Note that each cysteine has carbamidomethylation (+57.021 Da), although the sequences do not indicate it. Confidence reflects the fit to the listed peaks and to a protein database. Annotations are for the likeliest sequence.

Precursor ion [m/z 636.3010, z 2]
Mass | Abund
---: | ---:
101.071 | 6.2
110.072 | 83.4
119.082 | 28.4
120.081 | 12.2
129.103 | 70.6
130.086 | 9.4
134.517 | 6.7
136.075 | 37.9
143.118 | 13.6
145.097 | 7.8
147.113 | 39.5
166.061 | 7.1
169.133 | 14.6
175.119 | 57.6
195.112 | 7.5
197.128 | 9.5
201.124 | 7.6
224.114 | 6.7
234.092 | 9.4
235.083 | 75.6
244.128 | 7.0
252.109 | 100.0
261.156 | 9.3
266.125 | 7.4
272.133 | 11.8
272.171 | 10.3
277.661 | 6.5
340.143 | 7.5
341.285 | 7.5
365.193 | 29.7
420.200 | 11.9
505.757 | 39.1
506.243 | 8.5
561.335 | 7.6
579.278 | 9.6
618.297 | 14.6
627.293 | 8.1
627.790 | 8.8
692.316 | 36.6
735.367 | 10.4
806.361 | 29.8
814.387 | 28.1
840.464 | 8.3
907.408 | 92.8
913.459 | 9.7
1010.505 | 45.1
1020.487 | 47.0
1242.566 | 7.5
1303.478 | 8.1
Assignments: y_1 +R = 175.119, y_2 +P = 272.171, y_5 +PCY = 692.316, y_6 +N = 806.361, y_7 +T = 907.408, y_8 +L = 1020.487, y_9^2 +H = 579.278, b_2 +NH = 252.109, b_3 +L = 365.193, b_2-17 = 235.083, a_2 = 224.114, parent-18^2 = 627.293, parent-17^2 = 627.790, Imm-H = 110.072, Imm-Y = 136.075
Possible sequences:
* NHLTNPCYPR (0.99)
Modifications: only the fixed ones | Elemental formula: C54H82N18O16S | Calculated monoisotopic mass: 1270.5877 Da | Mass error: -0.2 ppm | Explained intensity: 56% | Source protein: Ectonucleoside triphosphate diphosphohydrolase 3 (ENTPD3, O75355) | Residues: 283-292 | Species: Homo sapiens | Measured neutral mass: 1270.587 Da | Order not shown by the fragments: P6-Y8

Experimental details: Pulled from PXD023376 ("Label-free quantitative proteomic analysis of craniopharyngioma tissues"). Organism(s): Homo sapiens. Label-free proteomic comparison of the two craniopharyngioma subtypes, adamantinomatous (ACP) and papillary (PCP), using frozen tumor tissue. Six ACP and six PCP tumors were each analysed by single-run LC-MS/MS to find subtype-associated protein changes. The sample: material: tumor tissue; clinical group: adamantinomatous craniopharyngioma. Protease for the digest: trypsin. The instrument was Q Exactive Plus, and the fragmentation method was HCD.